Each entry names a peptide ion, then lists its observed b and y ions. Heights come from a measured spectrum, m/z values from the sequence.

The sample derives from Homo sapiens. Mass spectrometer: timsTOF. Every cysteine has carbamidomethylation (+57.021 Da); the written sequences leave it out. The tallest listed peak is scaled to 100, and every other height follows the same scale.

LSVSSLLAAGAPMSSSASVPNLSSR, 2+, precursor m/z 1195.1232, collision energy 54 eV
[
349.183 / 36% = y3
387.224 / 33% = b4
462.267 / 10% = y4
474.256 / 11% = b5
576.310 / 29% = y5
587.340 / 17% = b6
673.363 / 100% = y6
700.424 / 29% = b7
771.461 / 27% = b8
772.431 / 20% = y7
842.498 / 20% = b9
859.463 / 15% = y8
899.520 / 20% = b10
970.557 / 22% = b11
1017.532 / 38% = y10
1191.596 / 16% = y12
1419.690 / 31% = y14
]

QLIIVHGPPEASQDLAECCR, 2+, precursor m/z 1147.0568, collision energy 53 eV
[
468.318 / 96% = b4
567.386 / 100% = b5
704.445 / 41% = b6
761.467 / 86% = b7
808.344 / 60% = y6
923.371 / 11% = y7
1084.615 / 42% = b10
]

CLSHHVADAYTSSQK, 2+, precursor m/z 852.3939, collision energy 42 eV
[
274.122 / 92% = b2
361.154 / 65% = b3
362.203 / 52% = y3
449.235 / 54% = y4
498.213 / 100% = b4
550.283 / 45% = y5
635.272 / 41% = b5
713.346 / 48% = y6
734.340 / 7% = b6
784.384 / 55% = y7
805.377 / 49% = b7
899.411 / 38% = y8
920.404 / 37% = b8
970.448 / 61% = y9
991.441 / 38% = b9
1069.516 / 77% = y10
1154.505 / 39% = b10
1206.575 / 39% = y11
1255.552 / 28% = b11
1343.634 / 49% = y12
]

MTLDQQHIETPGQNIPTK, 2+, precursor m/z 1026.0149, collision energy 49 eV
[
345.213 / 100% = y3
717.324 / 32% = b6
854.383 / 43% = b7
854.473 / 42% = y8
955.521 / 30% = y9
967.467 / 62% = b8
1084.563 / 92% = y10
1096.509 / 31% = b9
1197.557 / 41% = b10
]

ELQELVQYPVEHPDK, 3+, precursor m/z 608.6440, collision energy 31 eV
[
243.134 / 9% = b2
262.140 / 13% = y2
359.193 / 52% = y3
371.193 / 45% = b3
411.211 / 71% = y7++
492.743 / 33% = y8++
496.251 / 16% = y4
500.235 / 30% = b4
556.772 / 23% = y9++
606.306 / 30% = y10++
613.319 / 54% = b5
625.294 / 17% = y5
662.848 / 17% = y11++
712.388 / 35% = b6
724.362 / 27% = y6
727.370 / 20% = y12++
791.399 / 13% = y13++
821.415 / 100% = y7
840.446 / 14% = b7
984.479 / 27% = y8
1003.509 / 14% = b8
1112.537 / 3% = y9
1211.605 / 12% = y10
1324.690 / 7% = y11
1453.732 / 5% = y12
]

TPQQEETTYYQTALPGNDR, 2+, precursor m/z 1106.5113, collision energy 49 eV
[
455.225 / 48% = b4
558.263 / 84% = y5
671.347 / 41% = y6
742.384 / 93% = y7
843.432 / 80% = y8
915.405 / 65% = b8
971.490 / 100% = y9
1078.469 / 70% = b9
1134.554 / 66% = y10
]

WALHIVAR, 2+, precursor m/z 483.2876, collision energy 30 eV
[
258.124 / 34% = b2
345.224 / 41% = y3
458.309 / 62% = y4
508.267 / 34% = b4
595.367 / 76% = y5
708.452 / 85% = y6
720.419 / 5% = b6
779.489 / 100% = y7
791.456 / 48% = b7
]

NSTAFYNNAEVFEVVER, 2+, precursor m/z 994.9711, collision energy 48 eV
[
303.130 / 58% = b3
374.167 / 59% = b4
403.230 / 30% = y3
502.298 / 54% = y4
521.235 / 19% = b5
631.341 / 32% = y5
684.299 / 16% = b6
778.409 / 100% = y6
877.478 / 22% = y7
983.422 / 10% = b9
1006.520 / 36% = y8
1077.557 / 24% = y9
1191.600 / 16% = y10
1305.643 / 34% = y11
1468.707 / 62% = y12
]

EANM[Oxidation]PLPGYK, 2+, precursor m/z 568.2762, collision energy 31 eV
[
310.176 / 56% = y2
315.130 / 51% = b3
367.198 / 29% = y3
464.250 / 51% = y4
577.334 / 4% = y5
674.387 / 100% = y6
769.355 / 16% = b7
821.423 / 23% = y7
935.466 / 9% = y8
1006.503 / 22% = y9
]

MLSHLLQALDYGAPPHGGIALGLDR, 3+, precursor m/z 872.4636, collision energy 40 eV
[
403.230 / 46% = y3
469.223 / 45% = b4
504.783 / 100% = y10++
553.309 / 62% = y11++
561.802 / 75% = b10++
582.307 / 58% = b5
601.836 / 73% = y12++
637.354 / 68% = y13++
644.373 / 89% = y6
695.391 / 100% = b6
747.397 / 52% = y15++
755.890 / 48% = b14++
804.416 / 63% = b15++
804.910 / 39% = y16++
814.478 / 65% = y8
823.449 / 81% = b7
861.452 / 51% = y17++
871.500 / 89% = y9
872.946 / 18% = b16++
894.487 / 27% = b8
896.971 / 61% = y18++
961.000 / 82% = y19++
986.509 / 10% = b19++
1008.559 / 9% = y10
1017.542 / 45% = y20++
1074.084 / 58% = y21++
1105.611 / 31% = y11
1122.598 / 42% = b10
1202.664 / 36% = y12
1342.682 / 37% = b12
1413.719 / 24% = b13
1493.786 / 39% = y15
]

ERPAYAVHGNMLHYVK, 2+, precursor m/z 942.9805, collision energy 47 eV
[
286.151 / 61% = b2
409.245 / 97% = y3
546.303 / 82% = y4
617.304 / 75% = b5
659.388 / 80% = y5
688.341 / 100% = b6
787.410 / 62% = b7
790.428 / 86% = y6
961.492 / 62% = y8
1339.658 / 64% = b12
]